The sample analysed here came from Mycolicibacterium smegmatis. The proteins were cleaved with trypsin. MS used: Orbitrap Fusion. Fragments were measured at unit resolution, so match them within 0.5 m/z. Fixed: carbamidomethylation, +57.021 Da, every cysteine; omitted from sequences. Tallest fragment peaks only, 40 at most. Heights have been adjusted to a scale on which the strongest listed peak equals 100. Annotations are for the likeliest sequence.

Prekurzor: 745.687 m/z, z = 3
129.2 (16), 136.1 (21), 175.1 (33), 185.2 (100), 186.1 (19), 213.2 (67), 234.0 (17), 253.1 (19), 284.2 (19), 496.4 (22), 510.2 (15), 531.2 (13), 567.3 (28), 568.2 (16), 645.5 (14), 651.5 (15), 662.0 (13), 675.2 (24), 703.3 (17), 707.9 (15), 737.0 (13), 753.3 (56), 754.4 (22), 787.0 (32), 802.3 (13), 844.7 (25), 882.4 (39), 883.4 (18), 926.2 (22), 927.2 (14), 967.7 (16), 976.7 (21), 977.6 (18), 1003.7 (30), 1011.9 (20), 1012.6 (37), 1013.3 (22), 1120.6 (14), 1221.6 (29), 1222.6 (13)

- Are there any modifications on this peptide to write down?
  None.

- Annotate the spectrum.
  m/z 175.1: y1
m/z 496.4: y4
m/z 567.3: y5
m/z 753.3: y6
m/z 882.4: y7
m/z 510.2: y8^2
m/z 1120.6: y9
m/z 1221.6: y10
m/z 787.0: y13^2
m/z 844.7: y14^2
m/z 926.2: y15^2
m/z 976.7: y16^2
m/z 651.5: y16^3
m/z 1011.9: y17^2
m/z 675.2: y17^3
m/z 213.2: b2
m/z 284.2: b3
m/z 185.2: a2
m/z 136.1: immonium Y
m/z 754.4: y6 isotope
m/z 883.4: y7 isotope
m/z 1222.6: y10 isotope

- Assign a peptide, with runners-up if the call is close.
  LVATYDHDVTTHEWATGYR (confident)

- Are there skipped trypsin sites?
  The peptide contains none.

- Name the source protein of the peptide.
  Protocatechuate 3,4-dioxygenase, beta subunit (pcaH, A0QVK0), residues 215 to 233.

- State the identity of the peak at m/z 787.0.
  m/z 787.0 is due to y13^2, that is, the last 13 residues (HDVTTHEWATGYR), charge 2+.